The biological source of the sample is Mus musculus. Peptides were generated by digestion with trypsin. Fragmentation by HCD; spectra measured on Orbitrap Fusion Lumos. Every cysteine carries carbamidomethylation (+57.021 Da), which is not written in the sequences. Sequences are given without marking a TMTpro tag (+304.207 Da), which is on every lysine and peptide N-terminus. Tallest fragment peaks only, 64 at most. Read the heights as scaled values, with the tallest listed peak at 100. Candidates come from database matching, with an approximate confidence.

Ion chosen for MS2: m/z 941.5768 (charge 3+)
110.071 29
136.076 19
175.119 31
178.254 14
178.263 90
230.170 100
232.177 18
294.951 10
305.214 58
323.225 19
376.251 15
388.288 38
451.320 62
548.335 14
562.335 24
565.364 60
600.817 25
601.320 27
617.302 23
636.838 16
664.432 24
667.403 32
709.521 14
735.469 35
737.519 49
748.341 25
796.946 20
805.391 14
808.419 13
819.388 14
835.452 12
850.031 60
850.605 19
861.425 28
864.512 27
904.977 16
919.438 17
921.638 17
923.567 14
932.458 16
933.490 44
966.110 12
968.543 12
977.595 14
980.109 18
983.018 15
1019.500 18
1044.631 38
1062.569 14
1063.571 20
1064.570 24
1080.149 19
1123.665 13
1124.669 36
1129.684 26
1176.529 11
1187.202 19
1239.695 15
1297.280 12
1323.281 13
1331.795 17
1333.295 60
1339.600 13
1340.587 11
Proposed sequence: KIATEKDFLEAVNK
P(correct): 99%
Cleavages seen: 11 of 13; Source protein: 26S proteasome regulatory subunit 7 (Psmc2, P46471); Observed mass: 2821.709 Da; Residues whose order the peaks leave open: T4-K6
Interpreted peaks: 451.320 = y1, 565.364 = y2, 850.031 = b7(2+), 305.214 = tag ion, 737.519 = b1, 1044.631 = b10(2+), 1124.669 = y7, 735.469 = y4, 864.512 = y5, 1129.684 = b12(2+), 664.432 = y3, 850.605 = b2, 1080.149 = b11(2+), 980.109 = b9(2+), 921.638 = b3, 1239.695 = y8, 923.567 = b8(2+), 548.335 = y2-17, 977.595 = y6, 709.521 = a1